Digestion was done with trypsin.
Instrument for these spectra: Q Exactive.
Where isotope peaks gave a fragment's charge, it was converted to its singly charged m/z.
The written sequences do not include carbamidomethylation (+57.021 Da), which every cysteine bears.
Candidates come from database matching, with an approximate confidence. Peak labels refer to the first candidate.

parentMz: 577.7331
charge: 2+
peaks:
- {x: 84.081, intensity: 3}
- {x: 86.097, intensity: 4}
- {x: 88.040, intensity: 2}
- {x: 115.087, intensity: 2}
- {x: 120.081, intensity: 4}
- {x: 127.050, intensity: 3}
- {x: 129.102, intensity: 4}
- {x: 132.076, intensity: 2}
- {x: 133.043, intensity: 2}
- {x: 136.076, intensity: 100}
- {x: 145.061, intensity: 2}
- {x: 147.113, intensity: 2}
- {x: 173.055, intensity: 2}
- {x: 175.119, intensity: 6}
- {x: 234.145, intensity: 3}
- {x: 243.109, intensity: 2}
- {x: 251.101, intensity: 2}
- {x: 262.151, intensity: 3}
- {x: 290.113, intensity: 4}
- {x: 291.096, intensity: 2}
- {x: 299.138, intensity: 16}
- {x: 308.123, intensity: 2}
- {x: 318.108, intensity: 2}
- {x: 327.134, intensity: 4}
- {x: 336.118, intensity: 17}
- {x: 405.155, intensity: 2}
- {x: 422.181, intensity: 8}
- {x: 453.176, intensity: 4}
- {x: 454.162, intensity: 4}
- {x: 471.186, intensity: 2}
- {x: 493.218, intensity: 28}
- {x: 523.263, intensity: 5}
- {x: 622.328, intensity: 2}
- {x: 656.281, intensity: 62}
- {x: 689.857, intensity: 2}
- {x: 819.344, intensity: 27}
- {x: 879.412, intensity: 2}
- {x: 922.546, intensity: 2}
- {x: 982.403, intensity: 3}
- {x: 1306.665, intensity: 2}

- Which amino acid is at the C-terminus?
  R = arginine.

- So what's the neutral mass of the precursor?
  Neutral mass = 2 × (m/z − 1.00728) = 1153.452 Da.

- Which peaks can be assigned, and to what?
  175.119  y1 +R
262.151  y2 +S
422.181  y3 +C
493.218  y4 +A
656.281  y5 +Y
819.344  y6 +Y
982.403  y7 +Y
173.055  b2 +GD
336.118  b3 +Y
405.155  y3-NH3
318.108  b3-H2O
145.061  a2
308.123  a3
299.138  int. YY-CO
327.134  int. YY
88.040  imm D
133.043  imm C(cam)
136.076  imm Y

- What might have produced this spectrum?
  GDYYYACSR
ID confidence: 99%

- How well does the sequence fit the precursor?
  The expected m/z is 577.7322, making the error +1.5 ppm.

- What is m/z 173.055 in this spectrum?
  The peak at m/z 173.055 comes from b2, that is, the first 2 residues (GD), charge 1+.